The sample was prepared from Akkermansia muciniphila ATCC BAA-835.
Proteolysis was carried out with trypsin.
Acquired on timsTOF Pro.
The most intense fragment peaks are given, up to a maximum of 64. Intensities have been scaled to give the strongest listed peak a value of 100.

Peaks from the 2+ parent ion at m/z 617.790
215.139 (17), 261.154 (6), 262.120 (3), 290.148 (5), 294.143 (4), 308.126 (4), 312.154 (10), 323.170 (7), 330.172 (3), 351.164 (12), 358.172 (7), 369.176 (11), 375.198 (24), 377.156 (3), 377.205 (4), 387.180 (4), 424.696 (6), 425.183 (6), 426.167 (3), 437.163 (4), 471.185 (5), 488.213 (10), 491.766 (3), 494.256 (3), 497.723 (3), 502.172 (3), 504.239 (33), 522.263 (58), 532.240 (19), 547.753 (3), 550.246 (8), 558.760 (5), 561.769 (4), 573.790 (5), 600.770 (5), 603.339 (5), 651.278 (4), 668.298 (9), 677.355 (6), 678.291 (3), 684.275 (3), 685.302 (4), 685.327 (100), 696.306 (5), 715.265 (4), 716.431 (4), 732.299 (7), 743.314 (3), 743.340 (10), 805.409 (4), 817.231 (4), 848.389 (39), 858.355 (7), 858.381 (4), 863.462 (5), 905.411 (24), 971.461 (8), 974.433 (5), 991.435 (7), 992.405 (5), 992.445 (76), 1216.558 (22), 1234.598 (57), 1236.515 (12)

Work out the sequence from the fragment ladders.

The precursor has m/z 617.790 and charge 2+, which gives a neutral mass of 1233.565 Da.

For the y series, read from the C-terminus and start from water plus a proton (19.018):
y2 261.154: +242.136 = possibly E + L/I, or K + N (order not shown)
y3 375.198: +114.044 = N
y4 522.263: +147.065 = F
y5 685.327: +163.064 = Y
y6 848.389: +163.062 = Y
y7 905.411: +57.022 = G
y8 992.445: +87.034 = S
Whole peptide (MH+) minus the last y ion: 242.13 = possibly E + L/I, or K + N (order not shown)

For the b series, read from the N-terminus and start from a proton (1.007):
b(n) 330.172: +329.165 = a gap, left open
b(n) 387.180: +57.008 = G
b(n) 550.246: +163.066 = Y
b(n) 974.433: +424.187 = a gap, left open
Remaining mass between the last b ion and MH+ - H2O: 242.13 = possibly E + L/I, or K + N (order not shown)

These singly charged ions give only part of the sequence: [242.13 Da]SGYYFN[242.136 Da].

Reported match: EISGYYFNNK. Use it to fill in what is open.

242.13 Da is EI, whose residues add up to 242.127.
242.136 Da is NK, whose residues add up to 242.138.
The whole peptide comes to 1233.567 Da, against 1233.565 measured.

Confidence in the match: 0.99
Assignments: a2+ = 215.139, y2+ = 261.154, internal FN = 262.120, b3-H2O+ = 312.154, b3+ = 330.172, y3-NH3+ = 358.172, b4-H2O+ = 369.176, y3+ = 375.198, b4+ = 387.180, y6++ = 424.696, internal YFN = 425.183, internal SGYY = 471.185, y8-NH3++ = 488.213, y4+ = 522.263, b5-H2O+ = 532.240, b5+ = 550.246, y5-NH3+ = 668.298, y5+ = 685.327, y6+ = 848.389, y7+ = 905.411, b8+ = 974.433, y8+ = 992.445